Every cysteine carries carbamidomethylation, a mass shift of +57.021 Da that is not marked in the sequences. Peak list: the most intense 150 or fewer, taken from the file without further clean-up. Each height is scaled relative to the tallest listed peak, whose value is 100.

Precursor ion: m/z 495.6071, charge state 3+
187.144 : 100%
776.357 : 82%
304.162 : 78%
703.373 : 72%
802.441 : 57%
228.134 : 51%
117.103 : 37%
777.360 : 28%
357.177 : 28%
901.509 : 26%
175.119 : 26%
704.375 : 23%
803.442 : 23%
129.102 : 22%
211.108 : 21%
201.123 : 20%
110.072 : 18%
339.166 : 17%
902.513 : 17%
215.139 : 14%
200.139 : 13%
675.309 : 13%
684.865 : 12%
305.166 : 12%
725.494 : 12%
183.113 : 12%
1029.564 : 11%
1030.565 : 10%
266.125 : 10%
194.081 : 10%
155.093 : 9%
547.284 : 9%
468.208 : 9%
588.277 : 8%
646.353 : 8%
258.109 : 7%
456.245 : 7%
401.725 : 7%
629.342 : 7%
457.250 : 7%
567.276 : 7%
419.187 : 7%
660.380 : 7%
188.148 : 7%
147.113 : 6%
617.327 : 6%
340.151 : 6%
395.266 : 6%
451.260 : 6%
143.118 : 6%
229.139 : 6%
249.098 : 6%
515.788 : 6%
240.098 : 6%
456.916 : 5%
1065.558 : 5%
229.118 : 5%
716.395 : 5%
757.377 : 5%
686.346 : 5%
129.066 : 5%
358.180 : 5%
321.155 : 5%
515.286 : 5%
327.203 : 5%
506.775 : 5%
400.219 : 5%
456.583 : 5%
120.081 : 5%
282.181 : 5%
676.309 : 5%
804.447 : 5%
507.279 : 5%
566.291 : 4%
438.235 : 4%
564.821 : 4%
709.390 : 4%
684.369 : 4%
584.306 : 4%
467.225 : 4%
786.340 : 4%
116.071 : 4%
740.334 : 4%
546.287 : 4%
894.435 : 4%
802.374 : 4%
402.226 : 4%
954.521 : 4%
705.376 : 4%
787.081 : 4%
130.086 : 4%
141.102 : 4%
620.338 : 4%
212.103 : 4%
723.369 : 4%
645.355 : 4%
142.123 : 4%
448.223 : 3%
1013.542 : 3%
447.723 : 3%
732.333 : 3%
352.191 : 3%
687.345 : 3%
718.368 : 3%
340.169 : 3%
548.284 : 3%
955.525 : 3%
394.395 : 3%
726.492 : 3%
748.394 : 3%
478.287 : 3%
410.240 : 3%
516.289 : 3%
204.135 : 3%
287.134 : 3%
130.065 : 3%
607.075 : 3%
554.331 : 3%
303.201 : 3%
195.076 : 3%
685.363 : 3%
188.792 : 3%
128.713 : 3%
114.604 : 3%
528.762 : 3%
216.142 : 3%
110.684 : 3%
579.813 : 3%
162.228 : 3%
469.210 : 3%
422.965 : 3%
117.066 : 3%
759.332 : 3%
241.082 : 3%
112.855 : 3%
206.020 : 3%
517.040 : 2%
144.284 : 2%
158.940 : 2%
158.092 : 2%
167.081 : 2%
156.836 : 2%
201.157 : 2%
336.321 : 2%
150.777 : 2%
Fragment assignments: {"158.09": "y(1)-NH3", "175.12": "y(1)", "200.14": "a(2)", "201.12": "int EV-CO", "211.11": "b(2)-NH3", "228.13": "b(2)", "229.12": "int EV", "229.14": "b(2)+i", "240.10": "int QE-H2O", "258.11": "int QE", "287.13": "y(2)-NH3", "304.16": "y(2)", "305.17": "y(2)+i", "327.20": "int VQV", "339.17": "b(3)-H2O", "340.15": "b(3)-NH3", "340.17": "b(3)-H2O+i", "352.19": "y(6)^2", "357.18": "b(3)", "358.18": "b(3)+i", "400.22": "int GVKD", "401.73": "y(7)^2", "402.23": "y(7)^2+i", "419.19": "y(3)", "438.24": "b(4)-H2O", "451.26": "y(8)^2", "456.25": "b(4)", "506.78": "y(9)-NH3^2", "507.28": "y(9)-NH3^2+i", "515.29": "y(9)^2", "515.79": "y(9)^2+i", "516.29": "y(9)^2+2i", "547.28": "y(4)", "548.28": "y(4)+i", "564.82": "y(10)^2", "566.29": "b(5)-H2O", "567.28": "b(5)-NH3", "584.31": "b(5)", "620.34": "y(11)-H2O^2", "629.34": "y(11)^2", "646.35": "y(5)", "684.37": "y(12)-H2O^2", "684.87": "y(12)-NH3^2", "685.36": "y(12)-NH3^2+i", "686.35": "y(6)-NH3", "687.35": "y(6)-NH3+i", "703.37": "y(6)", "704.38": "y(6)+i", "705.38": "y(6)+2i", "802.44": "y(7)", "803.44": "y(7)+i", "804.45": "y(7)+2i", "901.51": "y(8)", "902.51": "y(8)+i", "1029.56": "y(9)", "1030.57": "y(9)+i"}
Interpretation: VQEVQVVGVKDER, probability 99%
PTMs: none
Monoisotopic mass: 1483.7995 Da
Precursor mass error: +0.0 ppm
Taxon: Dicentrarchus labrax
Observed mass: 1483.799 Da
Residues the ladder does not order: V1-Q2

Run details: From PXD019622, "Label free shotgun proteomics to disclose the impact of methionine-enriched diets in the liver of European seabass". This sample is of Dicentrarchus labrax origin. The sample: material: liver; time: 85 days of feeding. Enzymatic digestion was performed using trypsin. Acquisition instrument: Q Exactive.